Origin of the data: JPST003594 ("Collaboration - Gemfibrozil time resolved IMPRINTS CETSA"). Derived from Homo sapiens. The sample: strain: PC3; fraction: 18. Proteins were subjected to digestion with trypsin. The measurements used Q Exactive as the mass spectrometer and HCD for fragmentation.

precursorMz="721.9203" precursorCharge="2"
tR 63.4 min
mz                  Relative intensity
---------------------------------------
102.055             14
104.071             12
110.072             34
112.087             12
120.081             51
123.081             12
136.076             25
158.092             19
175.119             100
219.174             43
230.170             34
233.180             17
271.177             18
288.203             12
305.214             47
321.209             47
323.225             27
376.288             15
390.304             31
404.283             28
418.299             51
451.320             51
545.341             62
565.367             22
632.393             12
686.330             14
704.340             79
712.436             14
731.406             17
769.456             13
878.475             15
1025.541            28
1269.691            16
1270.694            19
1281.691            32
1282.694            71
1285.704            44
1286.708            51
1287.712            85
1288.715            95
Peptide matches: {"(+304.21)-LFFGEGTVLR": "99%"}
Error: +0.5 ppm
Matched intensity: 38%
Source protein: Cytosolic purine 5'-nucleotidase (NT5C2, P49902)
Location: 294-303
Taxon: Homo sapiens
Stretches of unproven order: G6-V8
Annotated peaks: 102.055: E immonium, 112.087: R-NH3 immonium, 120.081: F immonium, 158.092: y1-NH3, 175.119: y1, 271.177: y2-NH3, 288.203: y2, 305.214: cleaved tag, 390.304: a1, 418.299: b1, 545.341: y5, 565.367: b2, 712.436: b3, 731.406: y7, 769.456: b4, 878.475: y8, 1025.541: y9